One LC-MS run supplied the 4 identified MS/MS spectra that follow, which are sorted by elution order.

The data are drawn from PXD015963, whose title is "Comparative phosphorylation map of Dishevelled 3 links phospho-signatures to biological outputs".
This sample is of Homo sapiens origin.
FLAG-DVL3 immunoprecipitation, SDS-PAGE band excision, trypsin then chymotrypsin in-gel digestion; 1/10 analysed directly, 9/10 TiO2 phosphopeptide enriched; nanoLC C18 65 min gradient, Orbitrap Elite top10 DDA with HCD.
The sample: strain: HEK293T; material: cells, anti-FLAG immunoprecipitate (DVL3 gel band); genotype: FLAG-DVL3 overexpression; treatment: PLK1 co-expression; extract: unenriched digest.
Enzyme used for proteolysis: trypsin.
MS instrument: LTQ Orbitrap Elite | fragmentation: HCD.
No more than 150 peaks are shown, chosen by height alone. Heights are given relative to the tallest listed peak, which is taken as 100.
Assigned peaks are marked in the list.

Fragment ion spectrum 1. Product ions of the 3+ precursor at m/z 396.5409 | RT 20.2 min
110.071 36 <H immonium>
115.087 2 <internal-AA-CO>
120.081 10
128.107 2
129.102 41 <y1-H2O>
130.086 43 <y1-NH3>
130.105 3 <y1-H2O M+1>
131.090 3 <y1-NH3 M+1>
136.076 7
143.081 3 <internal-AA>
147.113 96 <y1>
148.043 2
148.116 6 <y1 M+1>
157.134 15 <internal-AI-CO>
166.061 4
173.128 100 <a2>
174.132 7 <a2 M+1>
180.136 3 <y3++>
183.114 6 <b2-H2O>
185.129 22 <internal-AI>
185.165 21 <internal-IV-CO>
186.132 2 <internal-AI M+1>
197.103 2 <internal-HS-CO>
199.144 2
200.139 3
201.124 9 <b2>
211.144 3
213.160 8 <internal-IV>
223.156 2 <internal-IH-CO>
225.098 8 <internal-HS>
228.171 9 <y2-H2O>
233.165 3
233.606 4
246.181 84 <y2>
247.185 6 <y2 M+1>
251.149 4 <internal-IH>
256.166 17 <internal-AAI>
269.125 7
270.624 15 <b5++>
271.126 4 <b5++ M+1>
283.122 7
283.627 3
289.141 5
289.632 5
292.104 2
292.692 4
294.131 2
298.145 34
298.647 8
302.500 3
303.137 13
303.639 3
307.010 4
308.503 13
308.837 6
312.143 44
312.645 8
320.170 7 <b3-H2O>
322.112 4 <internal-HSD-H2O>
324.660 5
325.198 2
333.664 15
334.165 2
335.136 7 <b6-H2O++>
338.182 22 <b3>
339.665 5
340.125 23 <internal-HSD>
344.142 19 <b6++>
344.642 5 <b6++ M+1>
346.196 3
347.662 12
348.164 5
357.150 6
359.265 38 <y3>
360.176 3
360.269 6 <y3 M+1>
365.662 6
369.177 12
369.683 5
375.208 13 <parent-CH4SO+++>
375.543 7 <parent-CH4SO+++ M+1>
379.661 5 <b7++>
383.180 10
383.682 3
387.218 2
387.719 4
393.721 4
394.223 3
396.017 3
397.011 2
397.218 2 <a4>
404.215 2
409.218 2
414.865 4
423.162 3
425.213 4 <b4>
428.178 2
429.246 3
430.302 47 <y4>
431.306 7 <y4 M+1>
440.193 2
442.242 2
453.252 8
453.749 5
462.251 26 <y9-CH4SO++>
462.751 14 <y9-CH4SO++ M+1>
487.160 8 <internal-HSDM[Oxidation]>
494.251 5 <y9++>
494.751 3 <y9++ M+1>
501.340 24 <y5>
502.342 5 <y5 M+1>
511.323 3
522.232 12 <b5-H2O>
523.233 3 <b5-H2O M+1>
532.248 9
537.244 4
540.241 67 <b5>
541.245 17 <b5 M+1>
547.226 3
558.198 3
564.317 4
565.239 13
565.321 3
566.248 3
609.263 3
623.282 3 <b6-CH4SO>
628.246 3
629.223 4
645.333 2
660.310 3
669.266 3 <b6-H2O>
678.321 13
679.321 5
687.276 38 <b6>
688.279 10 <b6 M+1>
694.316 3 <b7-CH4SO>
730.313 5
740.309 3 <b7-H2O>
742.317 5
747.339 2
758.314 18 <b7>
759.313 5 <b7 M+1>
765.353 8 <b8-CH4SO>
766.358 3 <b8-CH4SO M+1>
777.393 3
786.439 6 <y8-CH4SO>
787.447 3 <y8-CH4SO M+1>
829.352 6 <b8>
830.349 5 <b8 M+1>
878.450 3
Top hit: SIHSDM[Oxidation]AAIVK (almost certain)
Molecular formula: C50H86N14O17S; Share of listed intensity explained: 71%; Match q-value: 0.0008; Species: Homo sapiens; Specificity: one end was not made by the enzyme

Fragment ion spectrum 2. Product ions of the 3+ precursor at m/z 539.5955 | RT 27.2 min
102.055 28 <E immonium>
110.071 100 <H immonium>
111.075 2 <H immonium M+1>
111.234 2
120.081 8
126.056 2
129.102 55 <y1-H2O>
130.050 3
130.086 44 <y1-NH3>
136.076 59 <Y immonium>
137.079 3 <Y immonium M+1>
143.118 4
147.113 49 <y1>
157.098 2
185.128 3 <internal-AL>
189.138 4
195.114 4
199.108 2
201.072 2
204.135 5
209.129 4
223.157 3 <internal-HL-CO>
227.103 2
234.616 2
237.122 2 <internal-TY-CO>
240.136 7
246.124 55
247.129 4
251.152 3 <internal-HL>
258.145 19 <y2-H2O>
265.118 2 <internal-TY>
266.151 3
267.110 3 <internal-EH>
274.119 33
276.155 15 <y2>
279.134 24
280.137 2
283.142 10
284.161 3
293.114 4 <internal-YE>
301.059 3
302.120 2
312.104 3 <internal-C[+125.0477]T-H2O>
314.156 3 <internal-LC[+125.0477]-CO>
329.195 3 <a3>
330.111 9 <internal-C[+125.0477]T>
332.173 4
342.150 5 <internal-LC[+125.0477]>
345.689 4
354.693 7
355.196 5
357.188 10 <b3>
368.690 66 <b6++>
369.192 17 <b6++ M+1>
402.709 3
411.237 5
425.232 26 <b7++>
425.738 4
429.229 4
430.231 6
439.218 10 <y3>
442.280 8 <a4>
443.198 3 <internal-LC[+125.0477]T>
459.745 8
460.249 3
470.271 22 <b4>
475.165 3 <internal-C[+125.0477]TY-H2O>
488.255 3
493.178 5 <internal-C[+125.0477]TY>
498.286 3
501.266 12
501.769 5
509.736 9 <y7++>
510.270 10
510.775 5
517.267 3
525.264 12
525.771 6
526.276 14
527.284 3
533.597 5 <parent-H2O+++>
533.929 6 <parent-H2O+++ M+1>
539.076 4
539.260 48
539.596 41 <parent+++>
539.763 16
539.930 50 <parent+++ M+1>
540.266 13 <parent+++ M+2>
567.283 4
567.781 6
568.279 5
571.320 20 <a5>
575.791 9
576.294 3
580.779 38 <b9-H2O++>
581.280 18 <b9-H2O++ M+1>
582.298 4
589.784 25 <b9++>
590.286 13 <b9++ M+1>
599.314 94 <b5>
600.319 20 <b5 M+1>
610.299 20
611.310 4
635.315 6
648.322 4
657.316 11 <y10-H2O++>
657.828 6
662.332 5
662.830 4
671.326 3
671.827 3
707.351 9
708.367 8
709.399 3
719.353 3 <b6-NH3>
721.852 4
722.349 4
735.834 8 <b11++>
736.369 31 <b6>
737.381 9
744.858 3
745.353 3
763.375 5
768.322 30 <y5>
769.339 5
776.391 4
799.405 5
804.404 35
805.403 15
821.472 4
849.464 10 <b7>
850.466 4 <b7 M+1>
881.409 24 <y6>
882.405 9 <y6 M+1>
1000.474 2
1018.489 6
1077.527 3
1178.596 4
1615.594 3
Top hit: REALEHLC[+125.0477]TYEK (highly likely)
Species: Homo sapiens

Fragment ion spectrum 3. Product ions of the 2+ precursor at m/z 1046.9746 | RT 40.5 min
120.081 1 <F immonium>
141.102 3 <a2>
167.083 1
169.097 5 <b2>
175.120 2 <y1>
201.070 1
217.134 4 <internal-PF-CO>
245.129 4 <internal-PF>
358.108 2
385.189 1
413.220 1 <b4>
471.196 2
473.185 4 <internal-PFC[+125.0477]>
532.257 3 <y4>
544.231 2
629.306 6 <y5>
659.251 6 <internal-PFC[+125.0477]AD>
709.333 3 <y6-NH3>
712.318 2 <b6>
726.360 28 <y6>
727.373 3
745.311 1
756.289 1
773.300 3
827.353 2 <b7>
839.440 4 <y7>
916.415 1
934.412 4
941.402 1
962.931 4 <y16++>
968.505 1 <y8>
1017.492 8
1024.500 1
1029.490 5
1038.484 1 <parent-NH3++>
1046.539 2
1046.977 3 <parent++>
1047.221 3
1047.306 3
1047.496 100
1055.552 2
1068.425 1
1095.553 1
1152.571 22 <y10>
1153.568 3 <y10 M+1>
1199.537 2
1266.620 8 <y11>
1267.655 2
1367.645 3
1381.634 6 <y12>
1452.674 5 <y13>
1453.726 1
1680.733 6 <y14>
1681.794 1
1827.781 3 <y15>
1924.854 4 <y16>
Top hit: PAPFC[+125.0477]ADNPSELPPPMER (highly likely)
Species: Homo sapiens

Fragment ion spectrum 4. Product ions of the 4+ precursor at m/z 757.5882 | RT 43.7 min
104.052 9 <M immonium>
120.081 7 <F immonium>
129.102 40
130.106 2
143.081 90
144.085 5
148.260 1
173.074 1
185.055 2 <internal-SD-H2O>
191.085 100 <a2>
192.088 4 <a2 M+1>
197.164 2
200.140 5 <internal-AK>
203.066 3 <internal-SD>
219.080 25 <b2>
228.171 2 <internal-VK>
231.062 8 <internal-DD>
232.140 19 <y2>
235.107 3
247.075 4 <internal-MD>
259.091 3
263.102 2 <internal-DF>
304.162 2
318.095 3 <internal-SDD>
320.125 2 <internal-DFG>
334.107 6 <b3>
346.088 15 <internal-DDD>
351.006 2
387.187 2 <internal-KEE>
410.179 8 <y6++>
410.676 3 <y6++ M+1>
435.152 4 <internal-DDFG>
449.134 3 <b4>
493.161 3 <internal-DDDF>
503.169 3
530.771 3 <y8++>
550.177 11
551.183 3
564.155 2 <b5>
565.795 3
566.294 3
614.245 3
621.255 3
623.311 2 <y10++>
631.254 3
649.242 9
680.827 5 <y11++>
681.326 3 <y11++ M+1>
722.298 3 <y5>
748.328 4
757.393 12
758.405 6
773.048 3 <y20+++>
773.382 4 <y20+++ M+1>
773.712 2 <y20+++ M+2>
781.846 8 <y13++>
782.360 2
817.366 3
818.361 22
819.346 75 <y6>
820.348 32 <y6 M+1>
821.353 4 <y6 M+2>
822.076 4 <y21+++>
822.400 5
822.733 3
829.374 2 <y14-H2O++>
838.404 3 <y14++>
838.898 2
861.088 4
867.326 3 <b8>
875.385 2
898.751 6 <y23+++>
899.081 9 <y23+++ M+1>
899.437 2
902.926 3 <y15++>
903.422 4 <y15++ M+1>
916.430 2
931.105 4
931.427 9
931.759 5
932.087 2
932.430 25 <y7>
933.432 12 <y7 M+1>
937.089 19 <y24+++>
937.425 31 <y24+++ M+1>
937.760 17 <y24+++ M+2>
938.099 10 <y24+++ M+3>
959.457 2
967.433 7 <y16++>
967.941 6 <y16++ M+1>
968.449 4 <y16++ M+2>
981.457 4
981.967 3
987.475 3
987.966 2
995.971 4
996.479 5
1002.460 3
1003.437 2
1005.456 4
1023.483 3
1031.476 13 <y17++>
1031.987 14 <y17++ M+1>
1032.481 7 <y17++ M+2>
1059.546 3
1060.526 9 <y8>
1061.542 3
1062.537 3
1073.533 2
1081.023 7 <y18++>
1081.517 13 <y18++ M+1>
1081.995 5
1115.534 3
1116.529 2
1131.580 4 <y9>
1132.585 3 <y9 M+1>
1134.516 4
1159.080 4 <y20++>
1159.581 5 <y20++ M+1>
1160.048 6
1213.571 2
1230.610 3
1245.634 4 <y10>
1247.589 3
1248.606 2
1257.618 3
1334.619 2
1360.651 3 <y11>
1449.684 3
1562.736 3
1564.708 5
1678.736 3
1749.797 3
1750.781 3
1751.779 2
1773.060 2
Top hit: SMDDDFGVVKEEISDDNAKLPC[+125.0477]FN[+0.9840]GR (highly likely)
Species: Homo sapiens